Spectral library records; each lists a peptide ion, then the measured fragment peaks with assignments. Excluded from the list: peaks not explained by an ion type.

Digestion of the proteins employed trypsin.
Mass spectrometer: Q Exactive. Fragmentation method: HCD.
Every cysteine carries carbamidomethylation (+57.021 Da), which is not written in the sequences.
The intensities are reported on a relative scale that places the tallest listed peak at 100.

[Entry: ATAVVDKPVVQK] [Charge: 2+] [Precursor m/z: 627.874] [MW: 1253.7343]
m/e	height	ion
101.071	9	Imm-Q
129.102	25	y1-H2O
130.086	10	y1-NH3
143.118	14	int. AV-CO
145.097	15	a2
147.113	23	y1
155.081	17	b2-H2O
171.112	8	int. AV
173.092	16	b2
197.129	3	int. PV
226.118	67	b3-H2O
228.134	4	int. VQ
244.129	100	b3
257.160	8	y2-H2O
258.145	13	y2-NH3
272.162	5	int. TAV
275.171	13	y2
315.202	26	a4
325.187	6	b4-H2O
343.197	40	b4
356.229	5	y3-H2O
374.239	7	y3
414.270	4	a5
424.252	5	b5-H2O
442.266	8	b5
456.778	11	y8 2+
506.313	22	y9 2+
541.832	26	y10 2+
570.360	27	y5
592.357	11	y11 2+
667.376	4	b7-H2O
698.454	23	y6
813.481	40	y7
881.504	6	b9
912.550	58	y8
980.580	8	b10
1011.620	13	y9
1082.655	14	y10
1108.632	4	b11
$$$$
Certainty: very high, 99%